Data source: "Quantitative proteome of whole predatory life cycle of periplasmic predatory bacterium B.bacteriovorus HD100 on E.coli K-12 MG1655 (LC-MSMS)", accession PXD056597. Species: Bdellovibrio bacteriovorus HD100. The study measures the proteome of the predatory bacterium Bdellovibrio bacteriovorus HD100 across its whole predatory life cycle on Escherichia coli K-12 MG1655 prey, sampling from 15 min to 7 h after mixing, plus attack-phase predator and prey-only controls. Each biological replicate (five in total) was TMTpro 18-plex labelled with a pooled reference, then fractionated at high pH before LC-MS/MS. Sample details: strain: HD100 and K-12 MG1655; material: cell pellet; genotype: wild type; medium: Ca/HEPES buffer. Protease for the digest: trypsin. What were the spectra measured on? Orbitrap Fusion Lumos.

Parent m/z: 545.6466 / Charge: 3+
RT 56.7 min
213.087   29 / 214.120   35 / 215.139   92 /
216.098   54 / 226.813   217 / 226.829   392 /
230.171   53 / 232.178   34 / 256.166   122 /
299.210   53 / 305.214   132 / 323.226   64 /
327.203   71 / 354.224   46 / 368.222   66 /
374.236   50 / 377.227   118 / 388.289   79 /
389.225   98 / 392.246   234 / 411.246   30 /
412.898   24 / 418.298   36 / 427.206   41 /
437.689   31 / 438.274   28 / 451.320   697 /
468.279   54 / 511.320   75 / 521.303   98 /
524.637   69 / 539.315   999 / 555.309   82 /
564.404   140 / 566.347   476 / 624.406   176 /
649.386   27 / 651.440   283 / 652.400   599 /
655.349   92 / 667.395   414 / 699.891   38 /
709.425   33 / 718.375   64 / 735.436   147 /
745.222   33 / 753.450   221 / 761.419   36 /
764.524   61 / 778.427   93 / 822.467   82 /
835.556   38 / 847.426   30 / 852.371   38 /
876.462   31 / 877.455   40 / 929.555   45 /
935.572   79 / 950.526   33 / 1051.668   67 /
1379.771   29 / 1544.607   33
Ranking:
- [TMTpro]-SFITSQTDK[TMTpro] 99%
Modifications: a TMTpro tag on the N-terminus and a TMTpro tag on K9; Monoisotopic mass: 1633.9172 Da; Error: +0.5 ppm; Explained intensity: 61%; Bonds covered: 7 of 8; Protein match: Serine protease/subtilase (Bd1283, Q6MNH2); Residues: 59-67; Organism: Bdellovibrio bacteriovorus
Peak annotations: {"539.315": "b2", "451.320": "y1", "652.400": "b3", "566.347": "y2", "667.395": "y3", "392.246": "b1", "753.450": "b4", "624.406": "a3", "735.436": "b4-H2O", "305.214": "cleaved tag", "389.225": "y4-H2O++", "521.303": "b2-H2O", "778.427": "y4-NH3", "215.139": "internal IT", "822.467": "b5-H2O", "511.320": "a2", "216.098": "internal SQ", "950.526": "b6-H2O", "649.386": "y3-H2O"}